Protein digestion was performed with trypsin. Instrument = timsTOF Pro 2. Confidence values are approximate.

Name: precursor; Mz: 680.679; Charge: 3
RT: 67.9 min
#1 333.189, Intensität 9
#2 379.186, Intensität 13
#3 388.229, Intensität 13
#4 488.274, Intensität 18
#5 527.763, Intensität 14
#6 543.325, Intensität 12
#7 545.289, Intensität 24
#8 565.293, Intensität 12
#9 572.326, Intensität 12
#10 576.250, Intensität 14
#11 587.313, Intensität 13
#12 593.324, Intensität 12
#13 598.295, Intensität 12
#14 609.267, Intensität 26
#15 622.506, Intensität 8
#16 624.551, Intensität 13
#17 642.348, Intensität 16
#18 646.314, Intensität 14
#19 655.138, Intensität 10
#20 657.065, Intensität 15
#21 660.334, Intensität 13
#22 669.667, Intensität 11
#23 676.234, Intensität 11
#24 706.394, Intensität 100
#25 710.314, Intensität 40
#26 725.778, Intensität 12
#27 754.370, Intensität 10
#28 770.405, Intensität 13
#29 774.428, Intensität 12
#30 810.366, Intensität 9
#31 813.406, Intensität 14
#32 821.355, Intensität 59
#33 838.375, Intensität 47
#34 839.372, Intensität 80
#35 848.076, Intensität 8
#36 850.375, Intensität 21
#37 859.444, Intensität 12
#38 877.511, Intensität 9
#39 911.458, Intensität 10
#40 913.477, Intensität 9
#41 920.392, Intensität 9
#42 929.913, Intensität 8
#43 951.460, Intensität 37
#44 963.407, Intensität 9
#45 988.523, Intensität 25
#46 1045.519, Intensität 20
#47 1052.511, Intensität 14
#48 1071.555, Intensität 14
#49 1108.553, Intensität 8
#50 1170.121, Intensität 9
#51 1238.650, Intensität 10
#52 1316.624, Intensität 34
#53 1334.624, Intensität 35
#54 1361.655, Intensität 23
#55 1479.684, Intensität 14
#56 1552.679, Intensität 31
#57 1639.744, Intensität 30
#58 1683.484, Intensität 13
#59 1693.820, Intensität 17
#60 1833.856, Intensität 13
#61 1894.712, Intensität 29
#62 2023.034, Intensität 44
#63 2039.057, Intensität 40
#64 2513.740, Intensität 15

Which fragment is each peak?
333.189 is y2, 609.267 is y4, 710.314 is y5, 838.375 is y6, 951.460 is y7, 1052.511 is y8, 1334.624 is y11, 1693.820 is y14, 911.458 is y15(2+), 543.325 is b5, 706.394 is b6, 988.523 is b9, 545.289 is b10(2+), 646.314 is y5-CH4SO, 821.355 is y6-NH3, 1316.624 is y11-H2O, 1479.684 is y12-H2O, 1071.555 is b10-H2O, 593.324 is b11-NH3(2+)

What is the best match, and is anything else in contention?
* FAKPVYPGQTLQTEM(ox)WK 0.99

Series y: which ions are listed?
y2, y4, y5, y6, y7, y8, y11, y14 and y15.

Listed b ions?
b5, b6, b9 and b10.

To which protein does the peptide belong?
Peroxisomal multifunctional enzyme type 2 (HSD17B4, P51659), residues 563 to 579.

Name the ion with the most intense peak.
You are looking at b6 at m/z 706.394, which corresponds to the first 6 residues (FAKPVY), charge 1+.